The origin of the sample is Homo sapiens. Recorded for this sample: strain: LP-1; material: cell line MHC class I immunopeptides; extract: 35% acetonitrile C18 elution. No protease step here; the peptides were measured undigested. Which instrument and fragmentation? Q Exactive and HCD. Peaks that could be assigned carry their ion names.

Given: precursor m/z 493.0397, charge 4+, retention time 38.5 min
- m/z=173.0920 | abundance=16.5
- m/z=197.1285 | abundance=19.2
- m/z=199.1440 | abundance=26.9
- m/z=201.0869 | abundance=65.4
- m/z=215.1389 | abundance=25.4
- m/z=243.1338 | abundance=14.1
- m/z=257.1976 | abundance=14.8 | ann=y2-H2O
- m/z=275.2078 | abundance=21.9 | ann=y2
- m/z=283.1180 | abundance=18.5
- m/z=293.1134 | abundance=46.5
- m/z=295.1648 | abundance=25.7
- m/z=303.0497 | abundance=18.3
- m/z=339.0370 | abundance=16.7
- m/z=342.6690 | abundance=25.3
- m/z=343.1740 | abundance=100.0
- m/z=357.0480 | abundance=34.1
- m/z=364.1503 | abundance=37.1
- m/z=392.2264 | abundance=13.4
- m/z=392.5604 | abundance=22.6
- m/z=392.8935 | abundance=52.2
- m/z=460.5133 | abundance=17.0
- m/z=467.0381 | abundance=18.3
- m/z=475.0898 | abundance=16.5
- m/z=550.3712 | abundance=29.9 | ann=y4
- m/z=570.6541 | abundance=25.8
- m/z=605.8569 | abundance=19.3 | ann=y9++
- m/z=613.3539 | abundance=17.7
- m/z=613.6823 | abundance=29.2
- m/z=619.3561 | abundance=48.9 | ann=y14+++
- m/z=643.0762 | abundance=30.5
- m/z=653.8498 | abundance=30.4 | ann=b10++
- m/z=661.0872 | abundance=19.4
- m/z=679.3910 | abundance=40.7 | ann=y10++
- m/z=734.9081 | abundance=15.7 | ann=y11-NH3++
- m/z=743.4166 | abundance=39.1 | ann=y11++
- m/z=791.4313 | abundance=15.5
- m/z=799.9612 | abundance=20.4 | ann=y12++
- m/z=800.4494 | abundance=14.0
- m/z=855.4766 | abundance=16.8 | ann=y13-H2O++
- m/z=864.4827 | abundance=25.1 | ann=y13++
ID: IKELQFYRNNIFKKK
Confidence in the match: confident
Lower-ranked matches: none close
Modifications: none
Calculated monoisotopic mass: 1968.1309 Da
Share of listed intensity explained: 29%
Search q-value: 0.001
Protein match: Oligoribonuclease, mitochondrial (REXO2, Q9Y3B8)
Protein's organism: Homo sapiens
Order not shown by the fragments: Y7-N10, F12-K13